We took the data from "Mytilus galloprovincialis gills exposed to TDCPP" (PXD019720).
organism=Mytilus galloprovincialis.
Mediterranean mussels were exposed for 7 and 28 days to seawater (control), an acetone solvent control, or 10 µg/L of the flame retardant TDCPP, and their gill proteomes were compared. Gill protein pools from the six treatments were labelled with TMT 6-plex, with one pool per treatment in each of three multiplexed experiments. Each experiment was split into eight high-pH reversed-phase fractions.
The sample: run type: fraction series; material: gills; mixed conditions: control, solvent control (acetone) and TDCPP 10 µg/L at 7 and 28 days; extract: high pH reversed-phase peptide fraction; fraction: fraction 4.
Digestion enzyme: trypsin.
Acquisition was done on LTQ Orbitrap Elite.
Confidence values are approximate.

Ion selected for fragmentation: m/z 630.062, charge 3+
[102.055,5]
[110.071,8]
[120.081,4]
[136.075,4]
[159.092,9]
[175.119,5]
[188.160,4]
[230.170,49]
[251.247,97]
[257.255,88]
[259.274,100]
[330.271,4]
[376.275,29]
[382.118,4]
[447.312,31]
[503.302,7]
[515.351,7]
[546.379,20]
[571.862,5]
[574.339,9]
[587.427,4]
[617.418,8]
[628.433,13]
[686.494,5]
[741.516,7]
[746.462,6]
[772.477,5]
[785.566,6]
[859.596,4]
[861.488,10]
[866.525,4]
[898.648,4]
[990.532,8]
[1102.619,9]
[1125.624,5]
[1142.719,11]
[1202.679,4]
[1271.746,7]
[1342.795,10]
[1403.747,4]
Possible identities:
* [TMT6plex]-K[TMT6plex]VVLEDEAVAK[TMT6plex], probability 99%
PTMs: a TMT 6/10/11-plex tag on the N-terminus, a TMT 6/10/11-plex tag on K1 and a TMT 6/10/11-plex tag on K11
Chemical formula: C77[13C]12H153N16[15N]3O24
Intensity explained: 34%
Source protein: Dynein heavy chain, axonemal (MGAL_10B071738, A0A8B6E1I1)
Residues: 2753-2763
Interpreted peaks: 376.275 (y(1)) | 447.312 (y(2)) | 546.379 (y(3)) | 617.418 (y(4)) | 746.462 (y(5)) | 861.488 (y(6)) | 990.532 (y(7)) | 1202.679 (y(9)) | 587.427 (b(1)) | 686.494 (b(2)) | 785.566 (b(3)) | 898.648 (b(4)) | 1142.719 (b(6)) | 571.862 (b(6)^2+) | 1342.795 (b(8)) | 102.055 (Imm-E) | 230.170 (intact tag)